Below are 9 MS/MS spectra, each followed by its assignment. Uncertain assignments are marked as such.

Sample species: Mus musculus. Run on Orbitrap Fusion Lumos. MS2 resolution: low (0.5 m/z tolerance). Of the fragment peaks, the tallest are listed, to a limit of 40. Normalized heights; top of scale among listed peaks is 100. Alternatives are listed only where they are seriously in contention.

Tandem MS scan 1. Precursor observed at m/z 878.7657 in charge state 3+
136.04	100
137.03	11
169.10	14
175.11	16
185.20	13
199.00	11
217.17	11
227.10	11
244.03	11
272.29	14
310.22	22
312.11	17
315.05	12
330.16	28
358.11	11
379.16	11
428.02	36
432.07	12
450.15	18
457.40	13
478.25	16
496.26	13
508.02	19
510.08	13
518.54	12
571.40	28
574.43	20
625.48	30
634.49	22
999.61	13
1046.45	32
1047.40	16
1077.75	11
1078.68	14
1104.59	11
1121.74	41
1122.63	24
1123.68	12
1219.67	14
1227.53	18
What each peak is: none made
Match: no peptide assigned
Observed mass: 2633.275 Da

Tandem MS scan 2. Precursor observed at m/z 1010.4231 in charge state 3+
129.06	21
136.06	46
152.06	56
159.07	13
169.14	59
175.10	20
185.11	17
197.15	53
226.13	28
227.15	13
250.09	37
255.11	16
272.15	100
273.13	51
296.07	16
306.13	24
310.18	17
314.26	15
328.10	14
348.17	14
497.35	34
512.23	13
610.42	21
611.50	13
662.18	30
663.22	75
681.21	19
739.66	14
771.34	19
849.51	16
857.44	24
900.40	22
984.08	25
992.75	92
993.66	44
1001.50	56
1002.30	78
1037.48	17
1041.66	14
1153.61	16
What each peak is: none made
Match: no confident match
Observed mass: 3028.247 Da

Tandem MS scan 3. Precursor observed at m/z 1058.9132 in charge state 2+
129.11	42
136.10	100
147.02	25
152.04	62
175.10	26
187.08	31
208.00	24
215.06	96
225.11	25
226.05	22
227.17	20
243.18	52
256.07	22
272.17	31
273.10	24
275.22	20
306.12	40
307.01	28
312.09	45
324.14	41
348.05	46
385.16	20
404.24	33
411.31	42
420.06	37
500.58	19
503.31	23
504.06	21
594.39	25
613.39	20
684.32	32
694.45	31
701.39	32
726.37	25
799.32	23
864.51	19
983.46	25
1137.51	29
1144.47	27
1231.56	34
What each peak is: none made
Match: not identified
Observed mass: 2115.812 Da

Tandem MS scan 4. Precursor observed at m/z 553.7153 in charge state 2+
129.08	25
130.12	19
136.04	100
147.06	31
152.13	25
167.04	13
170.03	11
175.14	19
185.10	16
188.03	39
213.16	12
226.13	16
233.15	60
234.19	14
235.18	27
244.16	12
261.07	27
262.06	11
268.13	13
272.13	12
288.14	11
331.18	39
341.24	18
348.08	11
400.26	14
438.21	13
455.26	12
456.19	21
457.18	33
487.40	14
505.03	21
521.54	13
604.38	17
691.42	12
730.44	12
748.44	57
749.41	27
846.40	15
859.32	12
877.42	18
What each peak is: 233.15 is a2 | 748.44 is y8-H3PO4 | 331.18 is y3 | 457.18 is y5-H3PO4 | 147.06 is y1 | 749.41 is y8-H3PO4+i | 261.07 is b2 | 129.08 is y1-H2O | 877.42 is y9-H3PO4 | 604.38 is y6-H3PO4 | 846.40 is y8 | 400.26 is y4-H3PO4 | 691.42 is y7-H3PO4
Match: MEGSFGS[+79.9663]PSK
Probability: 0.98
Runners-up: -
PTMs: phosphorylation on S7
Formula: C43H68N11O19PS
Protein: Activating transcription factor 7-interacting protein 1 (Atf7ip, Q7TT18)
Observed mass: 1105.416 Da

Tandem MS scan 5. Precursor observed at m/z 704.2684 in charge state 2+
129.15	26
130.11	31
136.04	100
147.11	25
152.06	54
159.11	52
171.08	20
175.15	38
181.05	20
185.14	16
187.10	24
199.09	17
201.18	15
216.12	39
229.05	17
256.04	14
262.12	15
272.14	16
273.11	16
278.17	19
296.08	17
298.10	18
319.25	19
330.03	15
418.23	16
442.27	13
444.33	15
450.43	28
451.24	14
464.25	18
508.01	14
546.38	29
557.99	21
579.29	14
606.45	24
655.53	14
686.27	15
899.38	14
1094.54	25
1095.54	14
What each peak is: 159.11 is immonium W | 216.12 is b2 | 130.11 is y1-NH3 | 129.15 is y1-H2O | 147.11 is y1 | 1094.54 is y10-H3PO4 | 278.17 is y2 | 464.25 is y3 | 199.09 is b2-NH3 | 444.33 is b5-NH3 | 655.53 is p-H3PO4²⁺ | 579.29 is y4 | 256.04 is b3-NH3 | 1095.54 is y10-H3PO4+i
Match: SQGSTS[+79.9663]NSDWMK
Probability: 0.40
Runners-up: SQGSTSNS[+79.9663]DWMK, 0.25; SQGST[+79.9663]SNSDWMK, 0.20; SQGS[+79.9663]TSNSDWMK, 0.15
These differ only in where the modification sits.
Protein: Microtubule-associated protein 1B (Map1b, P14873)
Observed mass: 1406.522 Da

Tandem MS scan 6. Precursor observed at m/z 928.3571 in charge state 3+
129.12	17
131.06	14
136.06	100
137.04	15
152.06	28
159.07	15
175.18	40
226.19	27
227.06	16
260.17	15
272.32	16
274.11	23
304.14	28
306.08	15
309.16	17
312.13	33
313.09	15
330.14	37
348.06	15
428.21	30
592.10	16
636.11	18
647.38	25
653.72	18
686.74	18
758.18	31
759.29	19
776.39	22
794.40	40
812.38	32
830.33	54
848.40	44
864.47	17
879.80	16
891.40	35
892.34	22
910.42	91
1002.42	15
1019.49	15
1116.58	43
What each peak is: none made
Match: none found
Observed mass: 2782.049 Da

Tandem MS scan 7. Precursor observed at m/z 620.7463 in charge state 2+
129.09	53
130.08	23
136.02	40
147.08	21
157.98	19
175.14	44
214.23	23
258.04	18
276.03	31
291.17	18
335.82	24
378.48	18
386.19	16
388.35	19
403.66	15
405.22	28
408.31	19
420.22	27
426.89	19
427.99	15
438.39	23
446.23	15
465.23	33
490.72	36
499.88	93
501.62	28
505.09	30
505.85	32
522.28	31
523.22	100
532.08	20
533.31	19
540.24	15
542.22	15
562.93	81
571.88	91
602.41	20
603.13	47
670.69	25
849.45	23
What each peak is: 499.88 is y9-H3PO4²⁺ | 571.88 is p-H3PO4²⁺ | 129.09 is y1-H2O | 465.23 is y8²⁺ | 276.03 is y2 | 405.22 is y3 | 335.82 is y5²⁺ | 214.23 is b3-H3PO4 | 147.08 is y1
Match: SGS[+79.9663]GSDHKEEK
Probability: 0.60
Runners-up: SGSGS[+79.9663]DHKEEK, 0.35; S[+79.9663]GSGSDHKEEK, 0.05
These differ only in where the modification sits.
Protein: Inositol hexakisphosphate kinase 1 (Ip6k1, Q6PD10)
Observed mass: 1239.478 Da

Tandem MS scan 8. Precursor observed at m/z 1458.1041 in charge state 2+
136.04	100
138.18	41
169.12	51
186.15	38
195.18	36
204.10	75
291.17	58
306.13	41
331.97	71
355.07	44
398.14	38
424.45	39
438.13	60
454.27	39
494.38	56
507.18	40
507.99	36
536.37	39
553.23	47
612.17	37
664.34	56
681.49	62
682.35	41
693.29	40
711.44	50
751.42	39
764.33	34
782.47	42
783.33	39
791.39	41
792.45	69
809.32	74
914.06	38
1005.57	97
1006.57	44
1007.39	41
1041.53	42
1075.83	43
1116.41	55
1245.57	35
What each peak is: none made
Match: no peptide assigned
Observed mass: 2914.194 Da

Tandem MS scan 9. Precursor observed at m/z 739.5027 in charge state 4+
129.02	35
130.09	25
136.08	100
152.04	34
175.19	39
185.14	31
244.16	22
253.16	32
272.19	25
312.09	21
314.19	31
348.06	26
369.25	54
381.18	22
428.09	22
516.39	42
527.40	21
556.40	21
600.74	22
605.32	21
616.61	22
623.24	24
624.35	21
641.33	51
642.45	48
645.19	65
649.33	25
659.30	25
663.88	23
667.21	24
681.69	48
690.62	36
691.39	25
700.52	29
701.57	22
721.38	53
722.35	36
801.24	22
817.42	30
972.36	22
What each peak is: none made
Match: unassigned
Observed mass: 2953.982 Da